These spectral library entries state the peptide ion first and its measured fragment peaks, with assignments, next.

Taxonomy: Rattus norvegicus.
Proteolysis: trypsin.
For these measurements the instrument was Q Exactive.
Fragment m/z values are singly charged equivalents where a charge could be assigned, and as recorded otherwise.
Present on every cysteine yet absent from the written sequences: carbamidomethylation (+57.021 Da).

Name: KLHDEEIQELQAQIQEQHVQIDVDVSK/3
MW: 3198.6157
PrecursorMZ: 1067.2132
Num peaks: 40
234.144 91 y2+
242.149 24 int(IQ)
333.212 58 y3+
371.191 17 int(EIQ)
379.244 15 b3+
448.239 54 y4+
494.272 16 b4+
547.310 45 y5+
561.775 36 b9++
570.301 16 y10++
618.315 26 b10++
624.259 20
662.333 34 y6+
682.339 15 b11++
752.349 39 b6+
775.420 18 y7+
865.437 51 b7+
903.474 49 y8+
987.145 20
993.485 56 b8+
1002.544 29 y9+
1104.547 19 b9-H2O+
1122.536 67 b9+
1139.595 46 y10+
1213.594 16
1235.617 73 b10+
1318.657 14 b22-NH3++
1328.669 14
1363.666 34 b11+
1364.691 20
1396.698 17 y12+
1434.716 41 b12+
1507.731 32 y13-NH3+
1524.782 16 y13+
1562.757 22 b13+
1637.831 16 y14+
1675.870 16 b14+
2652.306 31
2867.420 84 b24+
3199.606 100 precursor+
Posterior probability: 99%